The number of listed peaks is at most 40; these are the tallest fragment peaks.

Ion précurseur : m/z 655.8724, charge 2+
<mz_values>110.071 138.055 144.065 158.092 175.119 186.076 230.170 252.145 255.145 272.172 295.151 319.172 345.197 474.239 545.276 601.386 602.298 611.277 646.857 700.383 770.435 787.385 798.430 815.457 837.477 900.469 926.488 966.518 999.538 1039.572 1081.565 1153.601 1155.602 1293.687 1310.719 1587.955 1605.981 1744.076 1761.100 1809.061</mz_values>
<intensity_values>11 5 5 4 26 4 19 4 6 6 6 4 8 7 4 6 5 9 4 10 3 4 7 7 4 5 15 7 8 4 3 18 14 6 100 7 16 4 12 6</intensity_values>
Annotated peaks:
ion	m/z
y1	175.119
tag ion	230.170
b7	926.488
immonium H	110.071
b6	798.430
y2-NH3	255.145
y2	272.172
y1-NH3	158.092
b8	1039.572
a6	770.435
Match: (tmt)-SSLGSHQLPR (90%)
PTMs: a TMT 6/10/11-plex tag on the N-terminus | Chemical formula: C53[13C]4H96N17[15N]O17 | Calculated monoisotopic mass: 1309.7305 Da | Error: -0.2 ppm | Organism: Homo sapiens | Order not fixed by the main ion series: S1-H6

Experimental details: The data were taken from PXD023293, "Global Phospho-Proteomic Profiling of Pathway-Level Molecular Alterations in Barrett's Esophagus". Organism(s): Homo sapiens. The sample: material: esophageal biopsy; multiplexed: Barrett's esophagus, paired adjacent normal and non-Barrett's control biopsies. Proteins were subjected to digestion with trypsin. MS/MS acquired on Q Exactive HF-X. Note that fragments of known charge are reported as if singly charged.